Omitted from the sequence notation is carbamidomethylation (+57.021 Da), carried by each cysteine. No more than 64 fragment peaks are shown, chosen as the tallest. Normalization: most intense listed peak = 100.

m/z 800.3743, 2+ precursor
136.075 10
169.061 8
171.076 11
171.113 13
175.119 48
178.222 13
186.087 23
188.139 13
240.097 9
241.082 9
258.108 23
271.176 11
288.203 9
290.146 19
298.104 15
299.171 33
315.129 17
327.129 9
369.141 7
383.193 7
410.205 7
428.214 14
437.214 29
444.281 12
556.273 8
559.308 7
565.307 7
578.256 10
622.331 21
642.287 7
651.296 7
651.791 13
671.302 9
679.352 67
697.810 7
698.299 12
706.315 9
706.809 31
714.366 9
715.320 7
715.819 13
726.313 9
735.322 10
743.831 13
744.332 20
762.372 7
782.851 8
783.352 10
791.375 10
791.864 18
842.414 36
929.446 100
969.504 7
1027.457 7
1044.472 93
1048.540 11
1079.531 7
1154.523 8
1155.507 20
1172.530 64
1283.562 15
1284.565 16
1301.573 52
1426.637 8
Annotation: {"136.08": "imm. Y", "171.11": "b2", "175.12": "y1", "186.09": "int. GQ", "240.10": "int. QE-18", "258.11": "int. QE", "271.18": "a3", "290.15": "y2", "299.17": "b3", "315.13": "int. GQE", "410.21": "b4-18", "428.21": "b4", "437.21": "y3", "556.27": "b5", "565.31": "y4", "578.26": "y10-17^2", "622.33": "y5", "642.29": "y11-18^2", "651.30": "y11^2", "671.30": "b6", "679.35": "y6", "706.32": "y12-18^2", "706.81": "y12-17^2", "715.32": "y12^2", "735.32": "y13-17^2", "743.83": "y13^2", "744.33": "y13^2 M+1", "791.38": "precursor-18^2", "791.86": "precursor-17^2", "842.41": "y7", "929.45": "y8", "1027.46": "y9-17", "1044.47": "y9", "1154.52": "y10-18", "1155.51": "y10-17", "1172.53": "y10", "1283.56": "y11-18", "1284.57": "y11-18 M+1", "1301.57": "y11"}
Best match: LGQEQDSYGGKFDR, very high, 99%
Modified residues: none | Calculated monoisotopic mass: 1598.7325 Da | Precursor mass error: +1.0 ppm | Matched intensity: 79% | Backbone bonds with an ion: 13 of 13 | Residues the ladder does not order: none

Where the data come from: The sample originates from Homo sapiens. The proteins underwent trypsin digestion. The measurements used Orbitrap Fusion Lumos as the mass spectrometer and HCD for fragmentation.